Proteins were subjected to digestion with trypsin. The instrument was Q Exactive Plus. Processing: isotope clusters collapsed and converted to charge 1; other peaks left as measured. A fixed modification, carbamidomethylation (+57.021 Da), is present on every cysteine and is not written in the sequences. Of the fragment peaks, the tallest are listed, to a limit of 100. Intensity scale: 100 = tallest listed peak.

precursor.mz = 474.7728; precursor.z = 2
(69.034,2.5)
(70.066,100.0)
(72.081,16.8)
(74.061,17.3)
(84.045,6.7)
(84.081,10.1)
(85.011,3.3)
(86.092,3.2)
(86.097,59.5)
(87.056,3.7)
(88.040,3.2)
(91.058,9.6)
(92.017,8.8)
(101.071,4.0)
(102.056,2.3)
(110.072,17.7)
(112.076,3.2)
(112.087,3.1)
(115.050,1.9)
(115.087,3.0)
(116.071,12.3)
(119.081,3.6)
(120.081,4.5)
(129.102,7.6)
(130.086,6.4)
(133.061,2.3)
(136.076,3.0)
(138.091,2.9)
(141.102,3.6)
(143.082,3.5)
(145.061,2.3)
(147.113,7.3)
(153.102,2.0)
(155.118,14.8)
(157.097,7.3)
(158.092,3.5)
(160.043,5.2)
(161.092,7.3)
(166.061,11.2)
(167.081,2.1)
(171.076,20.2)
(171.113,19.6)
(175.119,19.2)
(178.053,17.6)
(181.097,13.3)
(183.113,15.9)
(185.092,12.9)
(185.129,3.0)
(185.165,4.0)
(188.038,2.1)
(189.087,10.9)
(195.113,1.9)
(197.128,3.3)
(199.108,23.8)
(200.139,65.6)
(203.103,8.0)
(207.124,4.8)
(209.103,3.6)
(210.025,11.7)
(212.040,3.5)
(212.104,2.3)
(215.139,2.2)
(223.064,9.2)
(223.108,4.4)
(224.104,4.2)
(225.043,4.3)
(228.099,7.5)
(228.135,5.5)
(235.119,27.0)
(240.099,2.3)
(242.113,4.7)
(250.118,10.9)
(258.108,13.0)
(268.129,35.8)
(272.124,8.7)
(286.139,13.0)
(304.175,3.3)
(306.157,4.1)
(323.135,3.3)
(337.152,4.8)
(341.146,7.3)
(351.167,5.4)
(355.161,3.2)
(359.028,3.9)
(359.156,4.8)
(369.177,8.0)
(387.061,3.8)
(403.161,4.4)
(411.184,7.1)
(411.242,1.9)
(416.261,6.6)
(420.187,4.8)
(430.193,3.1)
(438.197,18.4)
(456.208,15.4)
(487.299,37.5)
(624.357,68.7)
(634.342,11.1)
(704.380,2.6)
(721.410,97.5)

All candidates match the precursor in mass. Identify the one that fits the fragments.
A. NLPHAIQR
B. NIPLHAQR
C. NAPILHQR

It's A: NLPHAIQR. The counts of b and y ions that match are 6 for A, 4 for B and 1 for C.

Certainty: near certain, 98%
Annotation: 70.066 imm(P); 84.045 imm(Q-17); 86.097 imm(L/I); 87.056 a1; 101.071 imm(Q); 110.072 imm(H); 112.087 imm(R-17); 158.092 y1-17; 175.119 y1; 185.129 int. AI; 200.139 a2; 207.124 int. PH-28; 209.103 int. HA; 228.135 b2; 235.119 int. PH; 306.157 int. PHA; 416.261 y3; 487.299 y4; 624.357 y5; 704.380 y6-17; 721.410 y6